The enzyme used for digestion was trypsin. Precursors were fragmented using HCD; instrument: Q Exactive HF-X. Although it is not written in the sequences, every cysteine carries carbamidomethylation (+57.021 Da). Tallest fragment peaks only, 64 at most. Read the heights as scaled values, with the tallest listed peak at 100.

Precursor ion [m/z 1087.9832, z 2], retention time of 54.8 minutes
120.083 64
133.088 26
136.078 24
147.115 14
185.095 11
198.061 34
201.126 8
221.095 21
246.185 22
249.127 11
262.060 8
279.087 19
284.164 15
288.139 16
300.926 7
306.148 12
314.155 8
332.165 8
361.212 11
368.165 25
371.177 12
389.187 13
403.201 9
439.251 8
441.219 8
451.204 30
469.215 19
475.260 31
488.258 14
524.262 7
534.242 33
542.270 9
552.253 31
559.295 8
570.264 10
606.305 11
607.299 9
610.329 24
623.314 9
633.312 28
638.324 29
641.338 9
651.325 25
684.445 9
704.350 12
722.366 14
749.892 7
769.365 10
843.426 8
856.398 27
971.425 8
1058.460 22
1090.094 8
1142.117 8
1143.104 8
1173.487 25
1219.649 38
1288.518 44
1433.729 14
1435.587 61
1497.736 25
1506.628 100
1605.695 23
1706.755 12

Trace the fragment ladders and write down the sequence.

Precursor m/z = 1087.9832, charge = 2+, neutral mass = 2173.952 Da.

With water plus a proton (19.018) as the starting point, the y ladder from the C-terminus reads:
y1 147.115: +128.097 = K
y2 246.185: +99.070 = V
y3 361.212: +115.027 = D
y4 475.260: +114.048 = N
y5 638.324: +163.064 = Y
y6 769.365: +131.041 = M
y7 856.398: +87.033 = S
y8 971.425: +115.027 = D
y9 1058.460: +87.035 = S
y10 1173.487: +115.027 = D
y11 1288.518: +115.031 = D
y12 1435.587: +147.069 = F
y13 1506.628: +71.041 = A
y14 1605.695: +99.067 = V
y15 1706.755: +101.060 = T
Delta mass, final y ion to intact peptide (MH+): 468.20 = a gap, left open

Stepping through the b ions from the N-terminus, beginning from a proton (1.007):
b2 221.095: +220.088 = possibly G + Y (order not shown)
b3 368.165: +147.070 = F
b4 469.215: +101.050 = T
b5 570.264: +101.049 = T

The steps fix (220.088 Da)FTTVAFDDSDSMYNDVK, where a mass stands for residues that they leave open.

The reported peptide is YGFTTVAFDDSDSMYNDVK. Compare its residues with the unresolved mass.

YG weighs 220.085, for the gap of 220.088.
The whole peptide comes to 2173.915 Da, against 2173.952 measured.

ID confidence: firm
Fragment assignments: imm(F) 120.083; imm(Y) 136.078; y1 147.115; internal TV 201.126; b2 221.095; y2 246.185; internal FT 249.127; internal GFT-H2O 288.139; internal GFT 306.148; y3 361.212; b3 368.165; a4 441.219; b4-H2O 451.204; b4 469.215; y4 475.260; a5 542.270; b5-H2O 552.253; b5 570.264; y5 638.324; b6-H2O 651.325; b7-H2O 722.366; y6 769.365; y7 856.398; y8 971.425; y9 1058.460; y10 1173.487; y11 1288.518; y12 1435.587; y13 1506.628; y14 1605.695; y15 1706.755